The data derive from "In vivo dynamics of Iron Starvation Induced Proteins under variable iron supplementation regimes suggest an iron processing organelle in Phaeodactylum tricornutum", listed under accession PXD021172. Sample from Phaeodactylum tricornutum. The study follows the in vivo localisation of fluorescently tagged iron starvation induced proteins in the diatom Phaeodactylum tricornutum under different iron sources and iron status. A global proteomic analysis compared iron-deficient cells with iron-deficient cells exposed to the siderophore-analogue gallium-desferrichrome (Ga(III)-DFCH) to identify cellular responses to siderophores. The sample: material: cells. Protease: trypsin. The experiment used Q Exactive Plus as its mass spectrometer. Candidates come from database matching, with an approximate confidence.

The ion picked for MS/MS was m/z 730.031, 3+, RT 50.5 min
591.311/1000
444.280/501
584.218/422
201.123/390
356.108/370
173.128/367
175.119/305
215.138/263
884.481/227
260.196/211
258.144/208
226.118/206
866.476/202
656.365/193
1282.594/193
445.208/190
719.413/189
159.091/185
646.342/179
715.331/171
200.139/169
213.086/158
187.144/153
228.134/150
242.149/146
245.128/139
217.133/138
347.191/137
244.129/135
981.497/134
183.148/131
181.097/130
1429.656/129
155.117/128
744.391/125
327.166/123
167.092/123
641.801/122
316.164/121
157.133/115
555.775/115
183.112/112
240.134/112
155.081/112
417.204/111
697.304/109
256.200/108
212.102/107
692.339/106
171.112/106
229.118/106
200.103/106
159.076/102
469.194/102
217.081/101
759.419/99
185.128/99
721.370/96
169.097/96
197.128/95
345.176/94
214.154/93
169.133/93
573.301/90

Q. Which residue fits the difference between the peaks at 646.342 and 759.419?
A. gap=113.077; residue=leucine or isoleucine (L/I); residue mass=113.084

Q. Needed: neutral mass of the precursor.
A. Computed: 2187.071 Da. Method: (m/z − 1.00728) × 3.

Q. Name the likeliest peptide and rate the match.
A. LSTDKTLFGDEDFKPFAEK, confident

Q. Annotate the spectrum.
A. 347.191 is y3; 591.311 is y5; 719.413 is y6; 866.476 is y7; 981.497 is y8; 555.775 is y9^2+; 1282.594 is y11; 641.801 is y11^2+; 1429.656 is y12; 715.331 is y12^2+; 692.339 is y18^3+; 201.123 is b2; 417.204 is b4; 646.342 is b6; 759.419 is b7; 258.144 is y2-H2O; 573.301 is y5-H2O; 183.112 is b2-H2O; 173.128 is a2; 316.164 is internal PFA; 327.166 is internal TDK-H2O; 345.176 is internal TDK; 445.208 is internal PFAE